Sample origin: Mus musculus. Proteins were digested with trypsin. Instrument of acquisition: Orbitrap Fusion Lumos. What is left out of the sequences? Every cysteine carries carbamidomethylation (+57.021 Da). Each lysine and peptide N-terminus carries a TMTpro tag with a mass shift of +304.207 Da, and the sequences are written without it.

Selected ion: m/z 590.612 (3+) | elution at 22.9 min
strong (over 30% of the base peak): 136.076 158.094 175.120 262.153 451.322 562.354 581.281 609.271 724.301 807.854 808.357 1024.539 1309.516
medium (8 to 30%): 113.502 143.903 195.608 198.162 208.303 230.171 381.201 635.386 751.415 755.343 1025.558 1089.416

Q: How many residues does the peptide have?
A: It has 12 residues.

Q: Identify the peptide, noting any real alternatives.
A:
- RGYSYDDSMESR - 0.99

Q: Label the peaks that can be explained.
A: imm. Y at 136.076 | y1-NH3 at 158.094 | y1 at 175.120 | y2 at 262.153 | b7(2+) at 581.281 | y5 at 609.271 | y6 at 724.301 | b4-NH3 at 751.415 | y9 at 1089.416 | y11 at 1309.516

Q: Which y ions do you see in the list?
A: y1, y2, y5, y6, y9 and y11.

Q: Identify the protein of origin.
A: Pre-mRNA-splicing factor CWC22 homolog (Cwc22, Q8C5N3), residues 57 to 68; it is shared, with other genes numbering 3.

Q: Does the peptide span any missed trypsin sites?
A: 1, after R1.